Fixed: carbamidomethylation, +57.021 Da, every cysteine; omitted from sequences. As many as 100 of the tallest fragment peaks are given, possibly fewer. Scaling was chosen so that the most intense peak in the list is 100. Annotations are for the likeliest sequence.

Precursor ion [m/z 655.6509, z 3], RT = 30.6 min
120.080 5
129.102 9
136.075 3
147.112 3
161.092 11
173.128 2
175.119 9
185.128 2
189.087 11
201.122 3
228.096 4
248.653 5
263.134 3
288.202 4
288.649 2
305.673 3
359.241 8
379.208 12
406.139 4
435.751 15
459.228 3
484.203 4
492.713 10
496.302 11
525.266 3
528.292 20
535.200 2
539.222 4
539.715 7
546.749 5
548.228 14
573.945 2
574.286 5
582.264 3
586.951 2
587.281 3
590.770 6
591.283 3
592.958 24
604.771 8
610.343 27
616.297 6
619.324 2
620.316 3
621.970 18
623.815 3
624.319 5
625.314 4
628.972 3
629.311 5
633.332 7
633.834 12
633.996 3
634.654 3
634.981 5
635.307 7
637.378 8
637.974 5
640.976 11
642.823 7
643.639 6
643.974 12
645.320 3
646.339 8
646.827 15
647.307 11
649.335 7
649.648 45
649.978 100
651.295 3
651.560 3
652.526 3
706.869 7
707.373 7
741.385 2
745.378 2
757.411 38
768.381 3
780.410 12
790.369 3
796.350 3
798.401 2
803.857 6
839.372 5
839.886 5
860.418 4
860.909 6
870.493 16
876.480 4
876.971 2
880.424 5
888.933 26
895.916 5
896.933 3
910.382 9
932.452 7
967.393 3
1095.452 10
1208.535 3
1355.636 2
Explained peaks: 120.080 immonium F; 161.092 a2; 175.119 y1; 185.128 internal-AL; 189.087 b2; 228.096 b3-H2O; 248.653 y4++; 288.202 y2; 305.673 y5++; 359.241 y3; 379.208 y6++; 406.139 b4; 435.751 y7++; 484.203 b9++; 496.302 y4; 528.292 y9++; 535.200 b5-H2O; 539.222 b10-H2O++; 539.715 b10-NH3++; 548.228 b10++; 592.958 y15+++; 604.771 b11++; 610.343 y5; 621.970 y16+++; 642.823 y11++; 649.648 precursor-H2O+++; 649.978 precursor-NH3+++; 706.869 y12++; 707.373 y12++ M+1; 757.411 y6; 780.410 y13++; 803.857 b14++; 839.372 b15++; 860.418 y14++; 870.493 y7; 880.424 y15-NH3++; 888.933 y15++; 895.916 b16++; 910.382 b8; 932.452 y16++; 967.393 b9; 1095.452 b10; 1208.535 b11
Candidate sequences:
1. TSGCFKNDGQLFNHALR [0.99]
Elemental formula: C84H129N27O26S; Precursor error: -0.7 ppm; Explained intensity: 67%; Backbone bonds with an ion: 15 of 16; Neutral mass: 1963.931 Da; Stretches of unproven order: N7-D8

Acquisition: The sample: run type: standard. MS2 fragmentation method: HCD. No biological sample was used; the peptides were synthesised.